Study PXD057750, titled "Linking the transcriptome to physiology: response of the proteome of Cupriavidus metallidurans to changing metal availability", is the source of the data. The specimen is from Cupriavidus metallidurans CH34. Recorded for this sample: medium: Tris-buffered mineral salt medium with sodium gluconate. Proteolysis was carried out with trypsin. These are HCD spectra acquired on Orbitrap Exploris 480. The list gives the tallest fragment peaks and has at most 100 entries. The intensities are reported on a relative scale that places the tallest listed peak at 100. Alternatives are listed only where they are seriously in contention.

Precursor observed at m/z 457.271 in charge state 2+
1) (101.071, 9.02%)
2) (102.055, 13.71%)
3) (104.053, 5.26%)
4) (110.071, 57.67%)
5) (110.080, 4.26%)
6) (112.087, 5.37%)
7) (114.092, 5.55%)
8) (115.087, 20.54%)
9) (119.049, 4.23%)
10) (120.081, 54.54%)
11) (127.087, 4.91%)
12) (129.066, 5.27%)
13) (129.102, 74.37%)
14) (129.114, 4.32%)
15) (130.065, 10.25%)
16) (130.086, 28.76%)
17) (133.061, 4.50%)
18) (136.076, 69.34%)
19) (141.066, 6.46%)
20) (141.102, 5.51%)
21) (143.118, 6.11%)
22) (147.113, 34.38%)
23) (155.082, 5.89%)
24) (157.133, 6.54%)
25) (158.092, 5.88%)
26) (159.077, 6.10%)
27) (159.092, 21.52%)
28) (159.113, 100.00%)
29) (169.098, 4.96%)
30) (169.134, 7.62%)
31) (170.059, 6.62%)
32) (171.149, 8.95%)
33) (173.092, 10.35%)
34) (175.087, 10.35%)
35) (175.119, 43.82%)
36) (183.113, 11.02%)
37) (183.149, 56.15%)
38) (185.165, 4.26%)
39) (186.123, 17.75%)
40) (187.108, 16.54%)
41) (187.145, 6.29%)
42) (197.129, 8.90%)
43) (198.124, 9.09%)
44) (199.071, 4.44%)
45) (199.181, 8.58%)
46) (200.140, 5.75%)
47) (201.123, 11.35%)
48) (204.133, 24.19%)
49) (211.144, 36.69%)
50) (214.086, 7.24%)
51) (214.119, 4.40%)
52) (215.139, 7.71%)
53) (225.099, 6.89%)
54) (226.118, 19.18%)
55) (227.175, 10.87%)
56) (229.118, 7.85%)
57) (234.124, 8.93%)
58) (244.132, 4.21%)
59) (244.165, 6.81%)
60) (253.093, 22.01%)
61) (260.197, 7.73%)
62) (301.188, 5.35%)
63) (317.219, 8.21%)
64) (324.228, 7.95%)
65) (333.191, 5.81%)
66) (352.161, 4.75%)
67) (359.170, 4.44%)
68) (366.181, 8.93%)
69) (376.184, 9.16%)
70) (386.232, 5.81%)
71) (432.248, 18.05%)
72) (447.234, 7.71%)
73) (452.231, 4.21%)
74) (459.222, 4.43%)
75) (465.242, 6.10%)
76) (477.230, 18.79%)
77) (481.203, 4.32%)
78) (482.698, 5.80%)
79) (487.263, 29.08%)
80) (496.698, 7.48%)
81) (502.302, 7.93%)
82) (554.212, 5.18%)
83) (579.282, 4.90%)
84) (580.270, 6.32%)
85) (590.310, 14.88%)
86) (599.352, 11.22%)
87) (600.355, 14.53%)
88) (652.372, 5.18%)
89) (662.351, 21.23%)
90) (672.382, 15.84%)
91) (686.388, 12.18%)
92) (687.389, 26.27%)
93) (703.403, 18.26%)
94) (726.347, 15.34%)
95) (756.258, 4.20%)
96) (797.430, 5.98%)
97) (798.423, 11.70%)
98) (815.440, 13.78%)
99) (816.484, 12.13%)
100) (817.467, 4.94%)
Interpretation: PLILTGDGK (almost certain, 99%)
PTMs: none; Formula: C41H72N10O13; Intensity explained: 27%; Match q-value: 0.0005; Organism: Cupriavidus metallidurans; Precursor neutral mass: 912.527 Da; Peptide ends: one end was not made by the enzyme
Marked peaks: {"y1-H2O": 129.102, "y1-NH3": 130.086, "y1": 147.113, "a2": 183.149, "y2-H2O": 186.123, "y2-NH3": 187.108, "y2": 204.133, "b2": 211.144, "b3": 324.228, "y4": 376.184, "y5-H2O": 459.222, "y5": 477.230, "y6": 590.310, "y7": 703.403, "y8": 816.484}